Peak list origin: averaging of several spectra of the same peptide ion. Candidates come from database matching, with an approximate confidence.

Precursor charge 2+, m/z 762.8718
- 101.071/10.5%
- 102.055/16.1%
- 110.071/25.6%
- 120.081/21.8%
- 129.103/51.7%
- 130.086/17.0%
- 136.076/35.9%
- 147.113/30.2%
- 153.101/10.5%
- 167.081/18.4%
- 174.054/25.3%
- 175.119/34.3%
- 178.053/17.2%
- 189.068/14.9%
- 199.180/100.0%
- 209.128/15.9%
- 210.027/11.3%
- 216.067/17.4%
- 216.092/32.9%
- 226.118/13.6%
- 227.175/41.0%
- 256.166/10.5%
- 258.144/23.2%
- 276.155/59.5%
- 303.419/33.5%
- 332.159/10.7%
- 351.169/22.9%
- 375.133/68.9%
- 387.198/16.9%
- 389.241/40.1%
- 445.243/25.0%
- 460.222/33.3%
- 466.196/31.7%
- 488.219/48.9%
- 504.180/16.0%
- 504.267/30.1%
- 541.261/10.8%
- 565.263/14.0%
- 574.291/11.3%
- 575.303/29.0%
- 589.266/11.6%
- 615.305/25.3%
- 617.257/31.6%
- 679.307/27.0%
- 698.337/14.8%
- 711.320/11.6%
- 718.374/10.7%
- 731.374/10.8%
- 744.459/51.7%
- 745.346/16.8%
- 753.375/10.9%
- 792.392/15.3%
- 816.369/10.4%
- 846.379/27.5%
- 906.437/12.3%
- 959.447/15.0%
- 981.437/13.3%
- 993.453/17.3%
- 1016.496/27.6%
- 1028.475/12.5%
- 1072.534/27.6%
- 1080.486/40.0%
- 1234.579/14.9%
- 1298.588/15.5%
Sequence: LLW(+31.99)SSNLNVDGM(+15.99)K
Probability: 99%
Modifications: dioxidation on W3 and oxidation on M12
Matched intensity: 32%
Bonds covered: 9 of 12
Residues the ladder does not order: G11-M12
Peak identities: a2 = 199.180; y1-H2O = 129.103; b2 = 227.175; y10 = 1080.486; y4 = 466.196; y1 = 147.113; y10-CH4SO = 1016.496; y6 = 679.307; y6-CH4SO = 615.305; b3 = 445.243; y3 = 351.169; y1-NH3 = 130.086; y7 = 792.392; y11-CH4SO = 1234.579; y5 = 565.263; y8 = 906.437

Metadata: The sample was obtained from Escherichia coli. Fragmentation | HCD.